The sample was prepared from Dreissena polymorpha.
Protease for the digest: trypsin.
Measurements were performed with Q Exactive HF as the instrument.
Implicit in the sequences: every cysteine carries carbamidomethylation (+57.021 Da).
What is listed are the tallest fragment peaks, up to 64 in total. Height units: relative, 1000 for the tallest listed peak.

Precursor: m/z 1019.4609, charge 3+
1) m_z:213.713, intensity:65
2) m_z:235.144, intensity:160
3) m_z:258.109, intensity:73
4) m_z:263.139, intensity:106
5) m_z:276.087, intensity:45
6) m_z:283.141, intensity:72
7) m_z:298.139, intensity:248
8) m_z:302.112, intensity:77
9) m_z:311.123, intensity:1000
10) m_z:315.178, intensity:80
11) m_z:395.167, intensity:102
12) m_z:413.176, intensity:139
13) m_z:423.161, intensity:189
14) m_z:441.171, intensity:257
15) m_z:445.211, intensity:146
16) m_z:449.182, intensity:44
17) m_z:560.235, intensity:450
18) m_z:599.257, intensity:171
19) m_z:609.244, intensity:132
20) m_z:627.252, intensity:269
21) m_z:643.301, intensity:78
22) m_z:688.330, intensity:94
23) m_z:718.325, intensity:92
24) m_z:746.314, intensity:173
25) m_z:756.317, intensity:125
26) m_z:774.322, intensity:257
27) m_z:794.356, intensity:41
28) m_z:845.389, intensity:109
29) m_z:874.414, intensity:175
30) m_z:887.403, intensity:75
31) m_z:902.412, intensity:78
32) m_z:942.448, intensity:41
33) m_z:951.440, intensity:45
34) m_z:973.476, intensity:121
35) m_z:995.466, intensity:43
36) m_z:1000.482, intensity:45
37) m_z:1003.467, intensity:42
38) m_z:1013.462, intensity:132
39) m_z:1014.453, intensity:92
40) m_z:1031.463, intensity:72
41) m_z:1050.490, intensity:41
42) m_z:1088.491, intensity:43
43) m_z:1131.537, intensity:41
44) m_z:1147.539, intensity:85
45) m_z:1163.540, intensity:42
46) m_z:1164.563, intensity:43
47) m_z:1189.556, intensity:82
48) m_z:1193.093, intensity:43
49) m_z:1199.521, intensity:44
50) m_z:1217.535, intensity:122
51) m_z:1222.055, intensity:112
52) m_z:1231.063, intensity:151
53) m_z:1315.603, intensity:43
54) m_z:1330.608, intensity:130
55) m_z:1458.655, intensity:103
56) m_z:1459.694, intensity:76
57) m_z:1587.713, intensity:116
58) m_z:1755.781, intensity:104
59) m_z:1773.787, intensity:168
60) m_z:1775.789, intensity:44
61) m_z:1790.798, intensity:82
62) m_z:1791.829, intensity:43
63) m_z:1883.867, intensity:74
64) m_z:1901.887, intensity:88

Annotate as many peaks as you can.
235.144 internal VY-CO
258.109 internal QE
263.139 internal VY
298.139 internal PAE
302.112 internal DW
311.123 y2
413.176 a4
423.161 b4-H2O
441.171 b4
445.211 internal PAEF
449.182 internal FDW
560.235 internal PAEFD
599.257 a5
609.244 b5-H2O
627.252 b5
746.314 internal PAEFDW
756.317 b6-H2O
774.322 b6
794.356 b13++
887.403 b14++
902.412 b7
942.448 b15-H2O++
951.440 b15++
1003.467 a8
1013.462 y16++
1031.463 b8
1088.491 b9
1199.521 b10-H2O
1217.535 b10
1222.055 b20-H2O++
1231.063 b20++
1315.603 b21-NH3++
1330.608 b11
1458.655 b12
1587.713 b13
1755.781 b14-H2O
1773.787 b14
1883.867 b15-H2O
1901.887 b15

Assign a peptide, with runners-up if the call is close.
ESSHWFKEGEIQEWKPAEFDWVYE, 99%

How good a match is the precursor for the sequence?
Against the calculated m/z of 1019.4628, the error is -1.8 ppm.

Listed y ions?
y2 and y16.

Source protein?
Nucleoside diphosphate kinase (DPMN_116739, A0A9D4KPC5), residues 131 to 154.